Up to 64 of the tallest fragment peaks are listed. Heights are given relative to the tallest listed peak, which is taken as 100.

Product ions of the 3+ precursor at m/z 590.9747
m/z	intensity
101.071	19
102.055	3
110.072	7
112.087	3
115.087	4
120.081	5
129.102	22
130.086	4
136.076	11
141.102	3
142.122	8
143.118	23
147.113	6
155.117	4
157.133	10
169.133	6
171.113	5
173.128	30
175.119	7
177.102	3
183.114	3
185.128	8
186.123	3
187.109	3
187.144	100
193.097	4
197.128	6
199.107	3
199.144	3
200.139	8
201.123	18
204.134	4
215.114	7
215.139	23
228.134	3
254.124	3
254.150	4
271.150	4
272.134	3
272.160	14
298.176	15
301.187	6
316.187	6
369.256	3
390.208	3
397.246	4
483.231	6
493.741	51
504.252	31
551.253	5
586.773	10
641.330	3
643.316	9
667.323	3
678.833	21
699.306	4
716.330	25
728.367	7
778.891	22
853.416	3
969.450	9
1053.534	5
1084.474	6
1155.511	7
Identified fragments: 390.208 -> y4, 504.252 -> y5, 716.330 -> y7, 493.741 -> y10++, 551.253 -> y11++, 586.773 -> y12++, 643.316 -> y13++, 678.833 -> y14++, 728.367 -> y15++, 778.891 -> y16++, 215.139 -> b2, 316.187 -> b3, 215.114 -> y2-NH3, 271.150 -> y3-H2O, 272.134 -> y3-NH3, 699.306 -> y7-NH3, 969.450 -> y10-NH3, 1084.474 -> y11-NH3, 1155.511 -> y12-NH3, 197.128 -> b2-H2O, 298.176 -> b3-H2O, 397.246 -> b4-H2O, 187.144 -> a2, 143.118 -> internal VA-CO, 157.133 -> internal AL-CO, 171.113 -> internal VA, 173.128 -> internal TV-CO, 183.114 -> internal TV-H2O, 185.128 -> internal AL, 201.123 -> internal TV, 254.150 -> internal TVA-H2O, 272.160 -> internal TVA, 483.231 -> internal RPDN, 112.087 -> R-NH3 immonium
Peptide matches: {"TITVALADGGRPDNTGRG": "99%"}
Chemical formula: C72H123N25O27
Taxon: Homo sapiens
Measured neutral mass: 1769.902 Da
Order not fixed by the main ion series: T1-I2, G9-R11, P12-D13, T15-G18

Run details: The sample material stems from Homo sapiens. Fragmentation was done with HCD.